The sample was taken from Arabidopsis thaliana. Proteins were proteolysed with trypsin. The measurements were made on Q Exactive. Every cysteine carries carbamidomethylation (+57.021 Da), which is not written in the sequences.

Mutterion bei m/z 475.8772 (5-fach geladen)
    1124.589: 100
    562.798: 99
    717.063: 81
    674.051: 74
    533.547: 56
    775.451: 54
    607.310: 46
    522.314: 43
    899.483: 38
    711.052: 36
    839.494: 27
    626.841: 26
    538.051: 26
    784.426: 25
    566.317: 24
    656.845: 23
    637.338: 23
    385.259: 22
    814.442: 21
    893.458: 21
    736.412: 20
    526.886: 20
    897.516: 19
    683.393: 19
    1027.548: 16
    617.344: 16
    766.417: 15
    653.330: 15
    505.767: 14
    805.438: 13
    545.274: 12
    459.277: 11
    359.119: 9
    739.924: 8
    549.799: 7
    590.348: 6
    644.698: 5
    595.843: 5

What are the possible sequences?
ILEDNLKAIIKPQYVDHIPR [secure]

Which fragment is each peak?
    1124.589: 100 y9
    562.798: 99 y9²⁺
    717.063: 81 y18³⁺
    674.051: 74 y17³⁺
    533.547: 56 ?
    775.451: 54 y13²⁺
    607.310: 46 ?
    522.314: 43 y4
    899.483: 38 y7
    711.052: 36 ?
    839.494: 27 y14²⁺
    626.841: 26 y10²⁺
    538.051: 26 ?
    784.426: 25 ?
    566.317: 24 ?
    656.845: 23 ?
    637.338: 23 y5
    385.259: 22 y3
    814.442: 21 ?
    893.458: 21 ?
    736.412: 20 y6
    526.886: 20 ?
    897.516: 19 b8
    683.393: 19 y11²⁺
    1027.548: 16 y8
    617.344: 16 ?
    766.417: 15 ?
    653.330: 15 ?
    505.767: 14 ?
    805.438: 13 ?
    545.274: 12 ?
    459.277: 11 ?
    359.119: 9 internal EDN
    739.924: 8 y12²⁺
    549.799: 7 ?
    590.348: 6 ?
    644.698: 5 ?
    595.843: 5 ?

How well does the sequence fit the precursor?
The deviation from the calculated m/z of 475.8747 is +5.2 ppm.